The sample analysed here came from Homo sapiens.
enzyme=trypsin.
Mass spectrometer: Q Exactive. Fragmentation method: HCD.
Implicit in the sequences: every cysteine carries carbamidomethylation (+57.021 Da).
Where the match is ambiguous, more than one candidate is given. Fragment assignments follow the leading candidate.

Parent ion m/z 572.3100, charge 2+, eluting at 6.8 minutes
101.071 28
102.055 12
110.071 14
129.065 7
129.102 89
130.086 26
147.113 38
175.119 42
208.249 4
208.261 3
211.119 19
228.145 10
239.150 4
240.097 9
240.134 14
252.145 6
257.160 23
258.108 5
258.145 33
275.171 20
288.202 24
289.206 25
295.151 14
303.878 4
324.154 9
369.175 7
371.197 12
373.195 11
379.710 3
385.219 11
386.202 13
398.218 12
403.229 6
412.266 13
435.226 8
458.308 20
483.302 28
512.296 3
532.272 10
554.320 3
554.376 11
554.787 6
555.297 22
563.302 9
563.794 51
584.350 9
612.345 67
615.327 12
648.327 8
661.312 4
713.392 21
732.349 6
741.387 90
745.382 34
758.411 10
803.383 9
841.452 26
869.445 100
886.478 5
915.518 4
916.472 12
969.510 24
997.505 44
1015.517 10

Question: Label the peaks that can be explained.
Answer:
147.113	y1
275.171	y2
403.229	y3
532.272	y4
661.312	y5
732.349	y6
803.383	y7
916.472	y8
228.145	b2
412.266	b4
483.302	b5
612.345	b6
741.387	b7
371.197	b7^2
869.445	b8
435.226	b8^2
997.505	b9
129.102	y1-H2O
130.086	y1-NH3
257.160	y2-H2O
258.145	y2-NH3
385.219	y3-H2O
386.202	y3-NH3
211.119	b2-NH3
584.350	a6
713.392	a7
841.452	a8
969.510	a9
563.302	precursor-H2O^2
563.794	precursor-NH3^2
240.097	internal EQ-H2O
258.108	internal EQ
101.071	imm. Q
102.055	imm. E

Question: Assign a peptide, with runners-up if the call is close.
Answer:
1) ARLAAEEQQK - 99%

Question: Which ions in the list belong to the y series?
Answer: y1, y2, y3, y4, y5, y6, y7 and y8.